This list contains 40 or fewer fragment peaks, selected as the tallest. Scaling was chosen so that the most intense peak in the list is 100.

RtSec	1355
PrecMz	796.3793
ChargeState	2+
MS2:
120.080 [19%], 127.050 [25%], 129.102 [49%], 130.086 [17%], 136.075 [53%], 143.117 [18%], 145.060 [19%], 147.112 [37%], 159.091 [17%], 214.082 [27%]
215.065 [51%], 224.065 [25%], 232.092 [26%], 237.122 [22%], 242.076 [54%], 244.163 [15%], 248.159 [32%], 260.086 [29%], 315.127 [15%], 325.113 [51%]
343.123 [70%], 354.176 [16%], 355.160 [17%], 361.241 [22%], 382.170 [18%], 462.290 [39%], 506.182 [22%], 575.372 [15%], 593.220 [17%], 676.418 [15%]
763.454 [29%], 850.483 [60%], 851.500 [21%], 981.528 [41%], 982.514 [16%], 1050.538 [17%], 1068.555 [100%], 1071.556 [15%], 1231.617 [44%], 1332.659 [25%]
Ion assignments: {"147.112": "y1 +K", "248.159": "y2 +T", "361.241": "y3 +L", "462.290": "y4 +T", "575.372": "y5 +L", "676.418": "y6 +T", "763.454": "y7 +S", "850.483": "y8 +S", "981.528": "y9 +M", "1068.555": "y10 +S", "1231.617": "y11 +Y", "1332.659": "y12 +T", "260.086": "b2 +(+57.02)-DS", "129.102": "y1-H2O", "130.086": "y1-NH3", "1050.538": "y10-H2O", "242.076": "b2-H2O", "343.123": "b3-H2O", "506.182": "b4-H2O", "593.220": "b5-H2O", "145.060": "a1", "232.092": "a2", "136.075": "immonium Y"}
Call: (+57.02)-DSTYSMSSTLTLTK
Confidence: moderate, 65%
Also possible: D(+57.02)STYSMSSTLTLTK [very low, 10%]
Same sequence; the site is what is uncertain.

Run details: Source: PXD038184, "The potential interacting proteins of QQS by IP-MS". The sample derives from Arabidopsis thaliana. Experimental condition: material: anthers; time: flower stage 12-15; extract: immunoprecipitate. Protease used: trypsin. Mass spectrometer: LTQ. Fragmentation method: HCD.